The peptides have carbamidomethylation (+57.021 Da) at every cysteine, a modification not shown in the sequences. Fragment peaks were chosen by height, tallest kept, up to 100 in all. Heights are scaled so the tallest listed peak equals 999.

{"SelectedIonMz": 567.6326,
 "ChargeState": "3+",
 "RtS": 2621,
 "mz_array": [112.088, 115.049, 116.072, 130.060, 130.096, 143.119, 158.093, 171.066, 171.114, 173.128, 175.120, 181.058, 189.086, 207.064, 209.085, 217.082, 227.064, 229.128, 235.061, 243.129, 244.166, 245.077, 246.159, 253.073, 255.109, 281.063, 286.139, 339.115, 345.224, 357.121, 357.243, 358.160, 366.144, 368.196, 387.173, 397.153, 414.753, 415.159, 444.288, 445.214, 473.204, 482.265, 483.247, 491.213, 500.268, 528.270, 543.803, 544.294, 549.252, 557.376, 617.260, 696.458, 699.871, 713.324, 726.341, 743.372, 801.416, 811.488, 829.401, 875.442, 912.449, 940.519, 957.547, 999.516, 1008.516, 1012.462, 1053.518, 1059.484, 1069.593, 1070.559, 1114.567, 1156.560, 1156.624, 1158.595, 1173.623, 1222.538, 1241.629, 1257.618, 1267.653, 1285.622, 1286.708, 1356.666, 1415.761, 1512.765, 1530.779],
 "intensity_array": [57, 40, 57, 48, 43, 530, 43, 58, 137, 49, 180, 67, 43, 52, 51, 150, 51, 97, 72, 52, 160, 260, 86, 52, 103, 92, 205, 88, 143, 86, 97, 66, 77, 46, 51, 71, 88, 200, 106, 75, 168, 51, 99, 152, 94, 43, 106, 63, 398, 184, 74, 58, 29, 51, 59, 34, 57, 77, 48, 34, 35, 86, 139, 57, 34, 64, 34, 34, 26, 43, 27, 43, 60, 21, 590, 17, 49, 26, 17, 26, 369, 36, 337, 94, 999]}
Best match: GLDELSEEDRLVVAR
Certainty: 0.99
Mass error: +1.1 ppm
Bonds covered: 13 of 14
Observed mass: 1699.876 Da
Specificity: one end was not made by the enzyme
Peak labels: 1530.779: y(13); 1173.623: y(10); 143.119: a(2); 1286.708: y(11); 1415.761: y(12); 245.077: internal DE; 286.139: b(3); 557.376: y(5); 175.120: y(1); 217.082: internal SE; 345.224: y(3); 957.547: y(8); 171.114: b(2); 543.803: y(9)++; 444.288: y(4); 229.128: y(2)-NH3; 357.243: y(6)++; 1512.765: y(13)-H2O; 414.753: y(7)++; 246.159: y(2); 940.519: y(8)-NH3; 811.488: y(7)-NH3; 358.160: internal LDE; 726.341: b(7)-H2O; 696.458: y(6)-NH3; 112.088: immonium R-NH3; 528.270: b(5); 158.093: y(1)-NH3; 189.086: internal SE-CO; 1356.666: b(12); 699.871: y(12)-NH3++; 1257.618: b(11)

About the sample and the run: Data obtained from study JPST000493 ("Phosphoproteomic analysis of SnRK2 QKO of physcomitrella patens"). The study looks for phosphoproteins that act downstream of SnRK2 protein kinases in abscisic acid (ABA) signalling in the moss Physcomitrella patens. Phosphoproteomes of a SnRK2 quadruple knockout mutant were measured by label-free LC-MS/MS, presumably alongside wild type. Experimental condition: organism: Physcomitrella patens. The digesting enzyme was trypsin. Instrument for these spectra: TripleTOF 5600.